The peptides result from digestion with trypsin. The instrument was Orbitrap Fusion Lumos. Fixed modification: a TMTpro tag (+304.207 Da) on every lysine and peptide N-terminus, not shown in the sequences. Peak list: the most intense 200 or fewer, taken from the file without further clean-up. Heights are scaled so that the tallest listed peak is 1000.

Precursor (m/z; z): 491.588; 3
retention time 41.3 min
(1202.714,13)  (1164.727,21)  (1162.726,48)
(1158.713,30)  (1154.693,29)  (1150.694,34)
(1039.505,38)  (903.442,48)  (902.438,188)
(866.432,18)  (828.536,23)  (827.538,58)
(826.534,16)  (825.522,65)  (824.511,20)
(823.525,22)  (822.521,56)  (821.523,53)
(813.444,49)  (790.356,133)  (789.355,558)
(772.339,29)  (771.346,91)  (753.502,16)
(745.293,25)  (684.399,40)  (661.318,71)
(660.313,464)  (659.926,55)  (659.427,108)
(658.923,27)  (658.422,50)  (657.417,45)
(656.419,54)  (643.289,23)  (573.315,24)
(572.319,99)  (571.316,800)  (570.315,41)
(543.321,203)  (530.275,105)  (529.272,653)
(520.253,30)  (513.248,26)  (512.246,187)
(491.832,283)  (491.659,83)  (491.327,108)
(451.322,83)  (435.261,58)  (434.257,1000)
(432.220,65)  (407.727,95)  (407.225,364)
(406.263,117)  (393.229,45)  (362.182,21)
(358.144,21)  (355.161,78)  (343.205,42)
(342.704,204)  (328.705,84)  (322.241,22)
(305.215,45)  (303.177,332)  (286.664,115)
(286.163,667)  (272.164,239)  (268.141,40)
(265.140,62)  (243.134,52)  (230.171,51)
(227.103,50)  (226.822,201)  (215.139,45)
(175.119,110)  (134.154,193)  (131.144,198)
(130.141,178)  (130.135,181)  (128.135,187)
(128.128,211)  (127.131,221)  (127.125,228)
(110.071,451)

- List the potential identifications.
  EHLQ(deam)MPEQR (99%)

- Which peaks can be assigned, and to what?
  175.119 y1, 303.177 y2, 432.220 y3, 529.272 y4, 265.140 y4(2+), 660.313 y5, 789.355 y6, 902.438 y7, 1039.505 y8, 520.253 y8(2+), 434.257 b1, 571.316 b2, 286.163 b2(2+), 684.399 b3, 342.704 b3(2+), 813.444 b4, 407.225 b4(2+), 512.246 y4-NH3, 643.289 y5-NH3, 771.346 y6-H2O, 406.263 a1, 543.321 a2, 215.139 internal LQ(deam)-CO, 227.103 internal PE, 243.134 internal LQ(deam), 355.161 internal PEQ, 358.144 internal Q(deam)MP, 110.071 imm H, 305.215 cleaved tag, 127.125 reporter ion, 127.131 reporter ion, 128.128 reporter ion, 128.135 reporter ion, 130.135 reporter ion, 130.141 reporter ion, 131.144 reporter ion, 134.154 reporter ion, 286.664 b2(2+) isotope, 343.205 b3(2+) isotope, 407.727 b4(2+) isotope, 435.261 b1 isotope, 513.248 y4-NH3 isotope, 530.275 y4 isotope, 572.319 b2 isotope, 661.318 y5 isotope, 790.356 y6 isotope, 903.442 y7 isotope

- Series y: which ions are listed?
  y1, y2, y3, y4, y5, y6, y7 and y8.

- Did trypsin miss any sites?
  Missed sites: 0.

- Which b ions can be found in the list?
  b1, b2, b3 and b4.